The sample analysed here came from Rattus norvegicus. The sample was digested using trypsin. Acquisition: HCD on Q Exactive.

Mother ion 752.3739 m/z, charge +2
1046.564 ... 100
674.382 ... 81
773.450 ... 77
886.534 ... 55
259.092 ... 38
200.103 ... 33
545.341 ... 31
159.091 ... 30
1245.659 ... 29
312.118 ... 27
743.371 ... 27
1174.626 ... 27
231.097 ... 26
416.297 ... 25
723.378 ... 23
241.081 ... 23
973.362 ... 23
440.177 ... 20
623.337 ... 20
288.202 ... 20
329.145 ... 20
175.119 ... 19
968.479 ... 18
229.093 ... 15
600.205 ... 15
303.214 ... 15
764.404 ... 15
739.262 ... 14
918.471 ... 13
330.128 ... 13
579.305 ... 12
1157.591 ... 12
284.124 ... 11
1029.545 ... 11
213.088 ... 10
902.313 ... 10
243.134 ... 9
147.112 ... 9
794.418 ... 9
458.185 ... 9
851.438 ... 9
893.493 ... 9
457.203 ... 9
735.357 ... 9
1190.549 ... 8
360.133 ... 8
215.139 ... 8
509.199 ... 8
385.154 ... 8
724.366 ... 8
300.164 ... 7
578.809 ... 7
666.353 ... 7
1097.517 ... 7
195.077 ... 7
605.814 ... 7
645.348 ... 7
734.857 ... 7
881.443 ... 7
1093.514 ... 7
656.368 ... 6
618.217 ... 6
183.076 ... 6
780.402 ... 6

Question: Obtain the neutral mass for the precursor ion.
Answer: Take the m/z, subtract 1.00728, multiply what remains by 2, and you get 1502.733 Da.

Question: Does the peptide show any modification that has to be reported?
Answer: Yes, it bears carbamidomethylation on C5.

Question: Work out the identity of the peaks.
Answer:
y1 +K 147.112
y2 +R 303.214
y3 +L 416.297
y4 +E 545.341
y5 +E 674.382
y6 +V 773.450
y7 +L 886.534
y8 +C(cam) 1046.564
y9 +Q 1174.626
y10 +A 1245.659
y10²⁺ 623.337
b2 +EE 259.092
b3 +A 330.128
b4 +Q 458.185
b5 +C(cam) 618.217
y5-H2O 656.368
y8-NH3 1029.545
y9-NH3 1157.591
y9-H2O²⁺ 578.809
y9-NH3²⁺ 579.305
b2-H2O 241.081
b3-H2O 312.118
b4-H2O 440.177
b5-H2O 600.205
a2 231.097
parent-H2O²⁺ 743.371
internal-AQ 200.103
internal-EL-CO 215.139
internal-EL 243.134
internal-EAQ 329.145
internal-AQC(cam) 360.133

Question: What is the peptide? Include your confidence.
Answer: EEAQC(cam)LVEELRK
Confidence: 99%
Also possible: none found

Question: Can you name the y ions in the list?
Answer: y1, y2, y3, y4, y5, y6, y7, y8, y9 and y10.